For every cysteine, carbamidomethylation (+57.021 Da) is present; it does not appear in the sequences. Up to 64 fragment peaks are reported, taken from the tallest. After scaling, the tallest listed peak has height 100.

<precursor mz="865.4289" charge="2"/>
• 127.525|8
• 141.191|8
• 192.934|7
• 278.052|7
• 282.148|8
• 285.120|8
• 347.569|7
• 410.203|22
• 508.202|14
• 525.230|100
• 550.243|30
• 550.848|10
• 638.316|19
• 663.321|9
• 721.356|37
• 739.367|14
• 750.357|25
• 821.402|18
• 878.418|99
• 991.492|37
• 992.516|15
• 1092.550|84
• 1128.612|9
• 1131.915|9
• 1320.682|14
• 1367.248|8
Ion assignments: b3 (282.148) | b4 (410.203) | b5-NH3 (508.202) | b5 (525.230) | y5 (550.243) | b6 (638.316) | y6 (663.321) | b7-H2O (721.356) | b7 (739.367) | y7 (750.357) | y8 (821.402) | y9 (878.418) | y10 (991.492) | y11 (1092.550) | y13 (1320.682)
Proposed sequence: [Gln->pyro-Glu]-QGLQDITLGASIGCTGR (confidence 0.99)
Chemical formula: C71H120N22O26S | Mass error: -1.9 ppm | Backbone bonds with an ion: 10 of 16 | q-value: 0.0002 | From protein: tripeptidyl-peptidase II (AO090011000235, Q2U0Z5) | Species: Aspergillus oryzae | Observed mass: 1728.843 Da | Order not shown by the fragments: Q1-L3, G13-R17

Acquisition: The study covers Lathyrus oleraceus and Aspergillus oryzae RIB40. Experimental condition: material: aqueous extract of colonized pea; time: 7 days; medium: whole yellow pea (solid-state fermentation). Digestion protease: trypsin. Acquisition was done on Orbitrap Exploris 480.